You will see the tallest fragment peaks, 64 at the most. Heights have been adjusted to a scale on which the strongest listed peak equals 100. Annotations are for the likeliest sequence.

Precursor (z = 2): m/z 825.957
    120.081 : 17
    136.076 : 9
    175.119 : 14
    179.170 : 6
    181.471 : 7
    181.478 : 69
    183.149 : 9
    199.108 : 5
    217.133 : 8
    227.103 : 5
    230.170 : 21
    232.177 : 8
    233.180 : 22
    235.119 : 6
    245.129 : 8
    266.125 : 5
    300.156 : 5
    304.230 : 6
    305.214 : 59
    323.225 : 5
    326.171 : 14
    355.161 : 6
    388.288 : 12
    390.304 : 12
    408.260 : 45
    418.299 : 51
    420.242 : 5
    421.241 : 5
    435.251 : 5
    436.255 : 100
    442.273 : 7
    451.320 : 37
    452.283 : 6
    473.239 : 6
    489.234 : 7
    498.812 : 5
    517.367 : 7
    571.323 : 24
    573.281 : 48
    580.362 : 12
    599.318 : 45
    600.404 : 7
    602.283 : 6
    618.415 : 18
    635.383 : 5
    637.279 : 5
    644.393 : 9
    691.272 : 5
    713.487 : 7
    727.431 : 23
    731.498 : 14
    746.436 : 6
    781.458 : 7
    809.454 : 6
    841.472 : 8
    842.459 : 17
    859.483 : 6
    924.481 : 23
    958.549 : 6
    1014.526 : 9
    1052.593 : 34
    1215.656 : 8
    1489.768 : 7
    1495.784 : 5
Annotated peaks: {"F immonium": 120.081, "Y immonium": 136.076, "intact tag": 305.214, "internal-PID": 326.171, "a1": 408.260, "b1": 436.255, "y1": 451.320, "internal-PIDF": 473.239, "internal-YPID": 489.234, "a2": 571.323, "y2": 580.362, "b2": 599.318, "internal-PIDFE": 602.283, "y3": 727.431, "a4": 781.458, "b4": 809.454, "y4": 842.459, "b5": 924.481, "y6": 1052.593, "y7": 1215.656}
Ranked matches: {"[+304.2071]-MYPIDFEK[+304.2071]": "high"}
Molecular formula: C65[13C]14H121N11[15N]4O20S | Theoretical neutral mass: 1649.8984 Da | Cleavages seen: 6 of 7 | Measured neutral mass: 1649.899 Da | Stretches of unproven order: P3-I4

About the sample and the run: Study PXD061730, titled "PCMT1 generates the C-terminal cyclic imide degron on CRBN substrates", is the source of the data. Species in the dataset: Homo sapiens and Mus musculus. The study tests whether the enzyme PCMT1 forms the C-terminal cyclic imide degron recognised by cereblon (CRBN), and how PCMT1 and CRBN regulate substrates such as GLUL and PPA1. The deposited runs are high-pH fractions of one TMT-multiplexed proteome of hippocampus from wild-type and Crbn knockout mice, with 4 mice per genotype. Sample details: run type: fraction series; material: hippocampus; tmt channels: wild type and Crbn knockout mice (4 each); fraction: 14. The enzyme used for digestion was trypsin. Instrument: Orbitrap Eclipse; fragmentation: HCD.